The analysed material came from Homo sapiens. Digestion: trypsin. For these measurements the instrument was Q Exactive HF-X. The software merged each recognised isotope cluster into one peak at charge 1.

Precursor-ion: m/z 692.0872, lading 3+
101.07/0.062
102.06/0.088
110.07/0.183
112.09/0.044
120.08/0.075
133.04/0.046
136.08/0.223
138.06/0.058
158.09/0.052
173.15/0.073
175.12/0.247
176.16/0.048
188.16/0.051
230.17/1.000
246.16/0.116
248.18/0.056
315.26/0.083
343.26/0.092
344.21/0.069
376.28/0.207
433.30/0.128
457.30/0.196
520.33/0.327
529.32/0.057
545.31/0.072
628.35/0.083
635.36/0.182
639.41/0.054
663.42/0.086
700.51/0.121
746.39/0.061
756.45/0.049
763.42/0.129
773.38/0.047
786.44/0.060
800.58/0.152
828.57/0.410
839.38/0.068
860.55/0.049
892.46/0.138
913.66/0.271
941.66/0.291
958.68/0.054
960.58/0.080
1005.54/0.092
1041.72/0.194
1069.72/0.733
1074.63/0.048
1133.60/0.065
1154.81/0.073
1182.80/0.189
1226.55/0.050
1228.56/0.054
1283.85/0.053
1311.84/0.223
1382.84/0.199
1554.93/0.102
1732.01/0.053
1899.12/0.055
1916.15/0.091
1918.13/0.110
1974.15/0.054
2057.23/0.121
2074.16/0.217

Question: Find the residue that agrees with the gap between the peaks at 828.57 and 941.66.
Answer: A gap of 113.09 fits leucine or isoleucine (L/I), residue mass 113.08.

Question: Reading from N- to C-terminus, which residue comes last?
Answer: K, lysine.

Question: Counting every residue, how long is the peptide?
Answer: The peptide has 12 residues.

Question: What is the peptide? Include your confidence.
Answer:
1. [TMT6plex]-IK[TMT6plex]QIQLEQDSGK[TMT6plex]	99%

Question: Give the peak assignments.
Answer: 376.28 y1, 433.30 y2, 520.33 y3, 635.36 y4, 763.42 y5, 892.46 y6, 1005.54 y7, 1133.60 y8, 1732.01 y11, 343.26 b1, 700.51 b2, 828.57 b3, 941.66 b4, 1069.72 b5, 1182.80 b6, 1311.84 b7, 1554.93 b9, 746.39 y5-NH3, 315.26 a1, 800.58 a3, 913.66 a4, 1041.72 a5, 1154.81 a6, 1283.85 a7, 101.07 imm. Q, 102.06 imm. E, 230.17 intact tag

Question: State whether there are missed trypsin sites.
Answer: 1 skipped, after K2.

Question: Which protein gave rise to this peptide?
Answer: Glutamyl-tRNA(Gln) amidotransferase subunit B, mitochondrial (GATB, O75879), residues 185 to 196.

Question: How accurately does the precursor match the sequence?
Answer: Referenced to the computed m/z of 692.0874, the error is -0.2 ppm.

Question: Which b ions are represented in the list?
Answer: b1, b2, b3, b4, b5, b6, b7 and b9.